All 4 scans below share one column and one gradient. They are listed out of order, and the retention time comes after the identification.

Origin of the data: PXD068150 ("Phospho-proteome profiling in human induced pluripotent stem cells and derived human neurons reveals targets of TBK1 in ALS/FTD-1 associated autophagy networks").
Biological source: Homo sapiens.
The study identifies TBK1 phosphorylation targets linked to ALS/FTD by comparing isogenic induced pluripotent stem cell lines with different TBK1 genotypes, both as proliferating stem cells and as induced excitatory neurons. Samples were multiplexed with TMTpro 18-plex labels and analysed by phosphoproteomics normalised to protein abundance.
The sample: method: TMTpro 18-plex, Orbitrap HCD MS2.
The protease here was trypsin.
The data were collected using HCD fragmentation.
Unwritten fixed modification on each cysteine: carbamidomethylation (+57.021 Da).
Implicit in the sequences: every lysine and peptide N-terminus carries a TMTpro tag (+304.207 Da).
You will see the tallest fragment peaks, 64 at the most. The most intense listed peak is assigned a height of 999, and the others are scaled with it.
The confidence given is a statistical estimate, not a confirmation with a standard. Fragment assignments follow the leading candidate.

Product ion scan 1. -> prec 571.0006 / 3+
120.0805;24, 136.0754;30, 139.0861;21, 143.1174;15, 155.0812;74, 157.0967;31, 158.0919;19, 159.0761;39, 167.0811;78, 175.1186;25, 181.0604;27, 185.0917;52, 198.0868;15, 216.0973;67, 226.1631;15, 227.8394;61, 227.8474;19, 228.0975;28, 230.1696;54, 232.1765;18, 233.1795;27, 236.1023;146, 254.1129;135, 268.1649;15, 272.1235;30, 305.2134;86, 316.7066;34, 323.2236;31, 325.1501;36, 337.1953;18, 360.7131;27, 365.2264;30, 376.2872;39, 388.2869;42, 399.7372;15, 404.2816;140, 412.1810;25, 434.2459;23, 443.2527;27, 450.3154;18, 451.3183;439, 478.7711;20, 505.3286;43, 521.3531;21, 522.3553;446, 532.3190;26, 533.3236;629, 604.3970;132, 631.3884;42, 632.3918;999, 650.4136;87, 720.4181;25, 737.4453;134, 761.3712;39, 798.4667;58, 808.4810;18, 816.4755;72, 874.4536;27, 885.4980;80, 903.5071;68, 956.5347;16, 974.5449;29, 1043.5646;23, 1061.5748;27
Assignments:
451.3183: y1 +K
226.1631: y1++
522.3553: y2 +A
650.4136: y3 +Q
737.4453: y4 +S
808.4810: y5 +A
404.2816: b1 +V
533.3236: b2 +E
632.3918: b3 +V
816.4755: b5 +PS
903.5071: b6 +S
974.5449: b7 +A
1061.5748: b8 +S
720.4181: y4-NH3
360.7131: y4-NH3++
798.4667: b5-H2O
885.4980: b6-H2O
956.5347: b7-H2O
1043.5646: b8-H2O
376.2872: a1
505.3286: a2
604.3970: a3
157.0967: internal PS-CO
159.0761: internal SA
167.0811: internal PS-H2O
185.0917: internal PS
198.0868: internal SQ-H2O
216.0973: internal SQ
254.1129: internal PSS-H2O
272.1235: internal PSS
305.2134: tag ion
Potential peptides:
1. VEVPSSASQAK (prob. 0.99)
RT: 117.7 min

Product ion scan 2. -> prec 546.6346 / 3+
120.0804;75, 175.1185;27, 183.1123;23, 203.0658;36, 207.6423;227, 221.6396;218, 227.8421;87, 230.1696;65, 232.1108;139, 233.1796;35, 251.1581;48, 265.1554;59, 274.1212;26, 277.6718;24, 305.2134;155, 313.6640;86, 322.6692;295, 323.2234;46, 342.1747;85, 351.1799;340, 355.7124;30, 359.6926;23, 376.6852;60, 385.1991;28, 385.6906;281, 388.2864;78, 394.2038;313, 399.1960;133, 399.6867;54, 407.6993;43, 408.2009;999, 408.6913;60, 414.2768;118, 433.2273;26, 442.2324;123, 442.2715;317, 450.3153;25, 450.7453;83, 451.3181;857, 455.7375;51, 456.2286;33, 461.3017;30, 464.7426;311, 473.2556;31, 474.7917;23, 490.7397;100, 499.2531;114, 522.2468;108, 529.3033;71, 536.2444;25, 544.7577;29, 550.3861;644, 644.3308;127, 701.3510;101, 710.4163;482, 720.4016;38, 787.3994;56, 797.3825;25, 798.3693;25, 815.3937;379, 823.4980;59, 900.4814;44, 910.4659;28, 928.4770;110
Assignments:
451.3181: y1 +K
550.3861: y2 +V
710.4163: y3 +C
355.7124: y3++
823.4980: y4 +L
442.2715: b1 +H
221.6396: b1++
529.3033: b2 +S
265.1554: b2++
644.3308: b3 +D
322.6692: b3++
701.3510: b4 +G
351.1799: b4++
815.3937: b5 +N
408.2009: b5++
928.4770: b6 +L
464.7426: b6++
544.7577: b7++ +C
313.6640: b3-H2O++
342.1747: b4-H2O++
797.3825: b5-H2O
798.3693: b5-NH3
399.1960: b5-H2O++
399.6867: b5-NH3++
910.4659: b6-H2O
455.7375: b6-H2O++
456.2286: b6-NH3++
536.2444: b7-NH3++
414.2768: a1
787.3994: a5
900.4814: a6
203.0658: internal SD
274.1212: internal LC
305.2134: tag ion
Potential peptides:
1. HSDGNLCVK (prob. 0.99)
RT: 92.8 min

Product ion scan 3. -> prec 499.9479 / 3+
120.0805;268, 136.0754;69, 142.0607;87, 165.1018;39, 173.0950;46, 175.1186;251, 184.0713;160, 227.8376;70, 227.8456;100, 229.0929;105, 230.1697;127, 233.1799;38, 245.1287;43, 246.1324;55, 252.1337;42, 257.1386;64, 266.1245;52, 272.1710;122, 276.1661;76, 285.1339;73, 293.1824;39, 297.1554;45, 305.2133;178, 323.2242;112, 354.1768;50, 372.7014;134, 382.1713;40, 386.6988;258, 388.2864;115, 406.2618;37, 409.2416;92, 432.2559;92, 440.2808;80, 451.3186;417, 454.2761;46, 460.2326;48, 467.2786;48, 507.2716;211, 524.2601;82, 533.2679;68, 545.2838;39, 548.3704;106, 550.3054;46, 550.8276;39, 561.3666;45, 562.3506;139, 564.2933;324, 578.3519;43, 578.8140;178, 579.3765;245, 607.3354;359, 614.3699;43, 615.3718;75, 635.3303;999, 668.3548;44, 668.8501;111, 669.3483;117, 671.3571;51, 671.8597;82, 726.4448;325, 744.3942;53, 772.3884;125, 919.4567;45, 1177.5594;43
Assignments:
451.3186: y1 +K
579.3765: y2 +Q
726.4448: y3 +F
432.2559: y4++ +H
507.2716: b2 +SD
564.2933: b3 +G
635.3303: b4 +A
772.3884: b5 +H
386.6988: b5++
919.4567: b6 +F
460.2326: b6++
524.2601: b7++ +Q
561.3666: y2-H2O
562.3506: y2-NH3
545.2838: y7-NH3++
607.3354: a4
744.3942: a5
257.1386: internal HF-CO
266.1245: internal GAH
285.1339: internal HF
120.0805: immonium F
305.2133: tag ion
Potential peptides:
1. SDGAHFQK (prob. 0.99)
RT: 91.1 min

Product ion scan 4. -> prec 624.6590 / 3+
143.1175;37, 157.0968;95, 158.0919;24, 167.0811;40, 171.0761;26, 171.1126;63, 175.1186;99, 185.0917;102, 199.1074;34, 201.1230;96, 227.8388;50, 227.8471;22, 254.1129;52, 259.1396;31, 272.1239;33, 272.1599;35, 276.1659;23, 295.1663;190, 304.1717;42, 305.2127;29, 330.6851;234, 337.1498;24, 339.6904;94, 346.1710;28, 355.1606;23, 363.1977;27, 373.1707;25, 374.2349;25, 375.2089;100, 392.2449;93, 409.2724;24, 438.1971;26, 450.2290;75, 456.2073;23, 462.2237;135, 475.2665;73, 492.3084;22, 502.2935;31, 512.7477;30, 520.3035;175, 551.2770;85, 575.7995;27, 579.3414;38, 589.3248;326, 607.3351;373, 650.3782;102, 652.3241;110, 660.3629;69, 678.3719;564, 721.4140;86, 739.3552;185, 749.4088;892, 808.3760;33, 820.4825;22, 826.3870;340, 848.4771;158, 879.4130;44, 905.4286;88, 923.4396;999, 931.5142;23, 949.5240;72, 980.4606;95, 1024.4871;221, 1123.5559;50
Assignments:
175.1186: y1 +R
276.1659: y2 +T
363.1977: y3 +S
450.2290: y4 +S
551.2770: y5 +T
652.3241: y6 +T
739.3552: y7 +S
826.3870: y8 +S
923.4396: y9 +P
462.2237: y9++
1024.4871: y10 +T
512.7477: y10++
1123.5559: y11 +V
392.2449: b1 +S
520.3035: b2 +Q
607.3351: b3 +S
678.3719: b4 +A
749.4088: b5 +A
848.4771: b6 +V
949.5240: b7 +T
158.0919: y1-NH3
259.1396: y2-NH3
346.1710: y3-NH3
808.3760: y8-H2O
905.4286: y9-H2O
502.2935: b2-H2O
589.3248: b3-H2O
660.3629: b4-H2O
931.5142: b7-H2O
492.3084: a2
579.3414: a3
650.3782: a4
721.4140: a5
820.4825: a6
143.1175: internal AV-CO
157.0968: internal PS-CO
167.0811: internal PS-H2O
171.1126: internal AV
185.0917: internal PS
199.1074: internal TP
201.1230: internal VT
254.1129: internal PSS-H2O
272.1239: internal PSS
272.1599: internal AVT
373.1707: internal TPSS
305.2127: tag ion
Potential peptides:
1. SQSAAVTPSSTTSSTR (prob. 0.99)
RT: 83.0 min